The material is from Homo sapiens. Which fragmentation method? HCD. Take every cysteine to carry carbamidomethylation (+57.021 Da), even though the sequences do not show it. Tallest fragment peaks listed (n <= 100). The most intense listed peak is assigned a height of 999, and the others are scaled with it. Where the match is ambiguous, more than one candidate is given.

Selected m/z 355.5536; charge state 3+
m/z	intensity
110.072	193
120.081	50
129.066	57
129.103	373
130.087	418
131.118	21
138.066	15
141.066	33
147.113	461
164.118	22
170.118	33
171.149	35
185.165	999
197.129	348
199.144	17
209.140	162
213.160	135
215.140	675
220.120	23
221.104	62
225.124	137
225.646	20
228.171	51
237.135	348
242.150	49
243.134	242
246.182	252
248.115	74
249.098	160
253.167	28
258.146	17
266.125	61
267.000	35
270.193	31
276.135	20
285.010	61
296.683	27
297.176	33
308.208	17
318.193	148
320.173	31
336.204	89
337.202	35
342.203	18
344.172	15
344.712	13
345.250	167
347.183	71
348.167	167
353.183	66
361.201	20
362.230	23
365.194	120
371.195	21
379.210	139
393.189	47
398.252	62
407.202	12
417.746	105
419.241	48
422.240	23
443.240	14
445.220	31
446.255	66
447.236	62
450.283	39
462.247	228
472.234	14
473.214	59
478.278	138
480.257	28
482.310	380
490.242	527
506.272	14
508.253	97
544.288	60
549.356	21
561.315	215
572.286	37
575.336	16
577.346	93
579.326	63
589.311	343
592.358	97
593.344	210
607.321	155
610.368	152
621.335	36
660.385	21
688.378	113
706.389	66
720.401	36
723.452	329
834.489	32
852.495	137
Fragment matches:
ion	m/z
y1 +K	147.113
y2 +V	246.182
y3 +V	345.250
y4 +H	482.310
y5 +Q	610.368
y6 +L	723.452
y6^2	362.230
y7 +E	852.495
b2 +VI	213.160
b3 +E	342.203
b6 +LQH	720.401
y1-H2O	129.103
y1-NH3	130.087
y2-H2O	228.171
y5-NH3	593.344
y5-NH3^2	297.176
y7-H2O	834.489
y7-H2O^2	417.746
a2	185.165
HVV internal	336.204
ELQ-H2O internal	353.183
QHV internal	365.194
ELQ internal	371.195
LQH internal	379.210
LQHV internal	478.278
ELQH internal	508.253
immonium H	110.072
Best hit: VIELQHVVK 99%
Modifications: none; Calculated mass: 1063.6390 Da; Protein match: Glutamine--tRNA ligase (QARS1, P47897); Protein positions: 644-652